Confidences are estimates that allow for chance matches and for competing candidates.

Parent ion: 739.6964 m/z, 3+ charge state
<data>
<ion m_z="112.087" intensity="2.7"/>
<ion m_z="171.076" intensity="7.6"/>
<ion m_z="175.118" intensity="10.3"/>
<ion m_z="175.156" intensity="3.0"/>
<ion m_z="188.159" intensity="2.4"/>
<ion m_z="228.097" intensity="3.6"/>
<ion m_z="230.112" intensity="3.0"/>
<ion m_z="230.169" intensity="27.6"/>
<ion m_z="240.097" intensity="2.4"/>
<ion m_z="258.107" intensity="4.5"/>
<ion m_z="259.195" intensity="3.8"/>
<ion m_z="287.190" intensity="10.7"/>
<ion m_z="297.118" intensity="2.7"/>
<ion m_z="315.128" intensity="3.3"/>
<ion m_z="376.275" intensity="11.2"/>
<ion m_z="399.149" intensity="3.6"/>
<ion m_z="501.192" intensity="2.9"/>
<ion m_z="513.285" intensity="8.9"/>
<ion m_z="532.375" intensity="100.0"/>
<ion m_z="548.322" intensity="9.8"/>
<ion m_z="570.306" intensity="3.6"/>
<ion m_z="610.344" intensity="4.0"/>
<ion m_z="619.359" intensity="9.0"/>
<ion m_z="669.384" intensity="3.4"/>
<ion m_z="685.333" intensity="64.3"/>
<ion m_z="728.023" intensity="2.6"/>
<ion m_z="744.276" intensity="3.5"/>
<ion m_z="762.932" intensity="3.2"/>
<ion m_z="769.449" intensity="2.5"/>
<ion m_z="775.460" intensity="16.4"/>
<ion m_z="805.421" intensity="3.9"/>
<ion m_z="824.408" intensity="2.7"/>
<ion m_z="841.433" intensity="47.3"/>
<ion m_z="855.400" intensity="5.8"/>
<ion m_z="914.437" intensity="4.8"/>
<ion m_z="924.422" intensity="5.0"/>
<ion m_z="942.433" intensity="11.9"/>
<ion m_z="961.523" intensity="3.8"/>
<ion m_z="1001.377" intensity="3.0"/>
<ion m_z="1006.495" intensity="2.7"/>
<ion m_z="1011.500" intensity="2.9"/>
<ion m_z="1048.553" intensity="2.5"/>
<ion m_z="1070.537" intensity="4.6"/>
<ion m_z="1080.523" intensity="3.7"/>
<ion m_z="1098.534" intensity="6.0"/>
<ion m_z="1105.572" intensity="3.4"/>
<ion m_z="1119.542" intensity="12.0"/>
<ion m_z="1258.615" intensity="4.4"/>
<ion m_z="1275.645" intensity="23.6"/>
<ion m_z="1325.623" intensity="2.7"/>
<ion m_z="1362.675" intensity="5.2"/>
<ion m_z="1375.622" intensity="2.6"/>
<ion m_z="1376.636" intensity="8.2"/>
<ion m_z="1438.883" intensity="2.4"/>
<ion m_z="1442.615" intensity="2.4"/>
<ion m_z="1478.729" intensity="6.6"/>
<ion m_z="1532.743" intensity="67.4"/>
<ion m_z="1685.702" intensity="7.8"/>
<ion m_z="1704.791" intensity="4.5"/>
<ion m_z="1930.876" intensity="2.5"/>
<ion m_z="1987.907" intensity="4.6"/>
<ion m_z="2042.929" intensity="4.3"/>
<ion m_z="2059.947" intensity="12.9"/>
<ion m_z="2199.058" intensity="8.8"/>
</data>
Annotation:
112.087  imm(R-NH3)
230.169  intact tag
376.275  y1
548.322  y3
619.359  y4
669.384  b4
805.421  y6
824.408  b6-NH3
841.433  b6
1006.495  y9
1011.500  b8
1070.537  a9
1080.523  b9-H2O
1098.534  b9
1119.542  y10
1325.623  b12
1376.636  y13
Putative IDs:
1. [TMT6plex]-RGPEGDP[Oxidation]GSP[Oxidation]GGSGEAGDK[TMT6plex]	0.75

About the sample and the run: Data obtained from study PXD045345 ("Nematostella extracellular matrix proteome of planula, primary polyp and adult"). Sample species: Nematostella vectensis. Sample details: material: decellularized mesoglea (extracellular matrix). The proteins were cleaved with trypsin. MS/MS acquired on Q Exactive.